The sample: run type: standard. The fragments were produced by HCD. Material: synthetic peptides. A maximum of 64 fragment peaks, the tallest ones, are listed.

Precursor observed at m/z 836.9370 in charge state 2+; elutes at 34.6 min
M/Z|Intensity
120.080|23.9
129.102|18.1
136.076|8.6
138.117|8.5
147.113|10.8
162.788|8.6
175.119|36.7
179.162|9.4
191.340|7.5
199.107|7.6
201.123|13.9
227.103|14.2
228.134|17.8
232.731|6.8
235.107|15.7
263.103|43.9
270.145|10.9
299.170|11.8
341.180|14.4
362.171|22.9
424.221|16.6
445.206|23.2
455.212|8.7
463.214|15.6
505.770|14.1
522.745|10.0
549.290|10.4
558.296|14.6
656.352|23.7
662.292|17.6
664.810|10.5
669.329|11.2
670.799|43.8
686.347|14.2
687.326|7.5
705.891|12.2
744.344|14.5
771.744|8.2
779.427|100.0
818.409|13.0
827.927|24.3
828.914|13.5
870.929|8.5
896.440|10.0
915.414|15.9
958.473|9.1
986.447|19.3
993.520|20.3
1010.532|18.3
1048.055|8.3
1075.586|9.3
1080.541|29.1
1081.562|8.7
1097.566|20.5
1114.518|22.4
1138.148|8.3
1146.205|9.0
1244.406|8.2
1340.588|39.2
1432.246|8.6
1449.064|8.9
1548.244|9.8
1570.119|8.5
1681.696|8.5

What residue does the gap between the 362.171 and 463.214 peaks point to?
The two peaks differ by 101.043; this matches threonine (T), residue mass 101.048.

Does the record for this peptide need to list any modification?
Modifications to report: none.

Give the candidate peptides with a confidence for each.
1) DFVTISPVQPEERR (0.99)

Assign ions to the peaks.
{"y1": 175.119, "y5": 686.347, "y8": 1010.532, "y8^2": 505.770, "y9": 1097.566, "y9^2": 549.290, "y11^2": 656.352, "y12^2": 705.891, "y13^2": 779.427, "b2": 263.103, "b3": 362.171, "b4": 463.214, "y5-17": 669.329, "y8-17": 993.520, "y9-17": 1080.541, "b4-18": 445.206, "b5-18": 558.296, "a2": 235.107, "p-18^2": 827.927, "int PE-28": 199.107, "int VT": 201.123, "int PE": 227.103, "int VQ": 228.134, "imm(F)": 120.080}

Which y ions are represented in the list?
y1, y5, y8, y9, y11, y12 and y13.

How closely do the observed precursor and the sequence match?
The calculated m/z equals 836.9363; accordingly, the error equals +0.8 ppm.

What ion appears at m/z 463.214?
The peak at m/z 463.214 is the ion b4, which here means the first 4 residues (DFVT), charge 1+.